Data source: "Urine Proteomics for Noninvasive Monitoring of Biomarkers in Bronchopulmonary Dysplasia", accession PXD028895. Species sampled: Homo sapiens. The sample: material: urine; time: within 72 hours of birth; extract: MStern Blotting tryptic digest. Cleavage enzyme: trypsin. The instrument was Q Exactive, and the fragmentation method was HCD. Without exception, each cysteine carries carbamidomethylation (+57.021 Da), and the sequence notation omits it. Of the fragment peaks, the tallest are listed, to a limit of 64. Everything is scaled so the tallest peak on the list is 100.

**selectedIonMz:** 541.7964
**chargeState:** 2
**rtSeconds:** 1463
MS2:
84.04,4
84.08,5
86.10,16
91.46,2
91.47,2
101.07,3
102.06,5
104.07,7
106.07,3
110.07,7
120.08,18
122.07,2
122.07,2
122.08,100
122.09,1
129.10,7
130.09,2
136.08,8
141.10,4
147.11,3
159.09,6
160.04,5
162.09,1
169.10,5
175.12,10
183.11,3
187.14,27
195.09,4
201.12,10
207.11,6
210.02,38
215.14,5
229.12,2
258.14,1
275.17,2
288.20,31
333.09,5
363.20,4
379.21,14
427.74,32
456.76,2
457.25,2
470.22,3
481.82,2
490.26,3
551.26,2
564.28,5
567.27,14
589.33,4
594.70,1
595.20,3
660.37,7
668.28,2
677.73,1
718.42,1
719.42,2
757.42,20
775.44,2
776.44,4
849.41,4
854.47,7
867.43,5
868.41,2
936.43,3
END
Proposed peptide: EVPPAVSDIR (confidence 99%)
Modified residues: none; Chemical formula: C47H79N13O16; Monoisotopic mass: 1081.5768 Da; Taxon: Homo sapiens; Neutral mass: 1081.578 Da; Order not shown by the fragments: E1-V2, S7-D8
Fragment matches: 427.74 is y8^2+; 288.20 is y2; 757.42 is y7; 86.10 is immonium L/I; 379.21 is y7^2+; 567.27 is PPAVSD internal; 201.12 is a2; 175.12 is y1; 854.47 is y8; 660.37 is y6; 102.06 is a1; 84.04 is immonium E-H2O; 589.33 is y5; 490.26 is y4; 470.22 is PAVSD internal; 229.12 is b2; 258.14 is AVS internal